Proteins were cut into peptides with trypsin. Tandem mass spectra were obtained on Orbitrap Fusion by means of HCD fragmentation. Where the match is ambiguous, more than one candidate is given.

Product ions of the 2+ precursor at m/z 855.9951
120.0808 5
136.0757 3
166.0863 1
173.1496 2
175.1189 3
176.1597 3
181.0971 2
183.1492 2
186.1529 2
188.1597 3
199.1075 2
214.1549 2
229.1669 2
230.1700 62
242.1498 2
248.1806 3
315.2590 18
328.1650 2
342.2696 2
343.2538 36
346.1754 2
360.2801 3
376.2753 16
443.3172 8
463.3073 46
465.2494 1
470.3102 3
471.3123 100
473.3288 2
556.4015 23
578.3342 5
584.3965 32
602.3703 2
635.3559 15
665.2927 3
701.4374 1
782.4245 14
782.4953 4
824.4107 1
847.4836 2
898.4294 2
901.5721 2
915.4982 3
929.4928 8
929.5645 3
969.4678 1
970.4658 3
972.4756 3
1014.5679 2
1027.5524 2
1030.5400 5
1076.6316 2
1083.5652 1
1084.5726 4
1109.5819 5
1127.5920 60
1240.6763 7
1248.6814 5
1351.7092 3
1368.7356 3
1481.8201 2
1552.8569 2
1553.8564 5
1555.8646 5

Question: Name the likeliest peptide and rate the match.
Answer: [+229.1629]-IQIPTFFGDSK[+229.1629]
Reliability: firm, 99%

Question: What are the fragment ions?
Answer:
376.2753	y1
463.3073	y2
578.3342	y3
635.3559	y4
782.4245	y5
929.4928	y6
465.2494	y6^2
1030.5400	y7
1127.5920	y8
1240.6763	y9
1368.7356	y10
343.2538	b1
471.3123	b2
584.3965	b3
782.4953	b5
929.5645	b6
1076.6316	b7
1248.6814	b9
1109.5819	y8-18
1351.7092	y10-17
315.2590	a1
443.3172	a2
556.4015	a3
901.5721	a6
847.4836	prec-17^2
181.0971	internal-PT-18
199.1075	internal-PT
214.1549	internal-QI-28
242.1498	internal-QI
328.1650	internal-PTF-18
346.1754	internal-PTF
665.2927	internal-PTFFGD
120.0808	Imm-F
230.1700	tag ion

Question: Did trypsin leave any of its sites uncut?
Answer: Count: 0.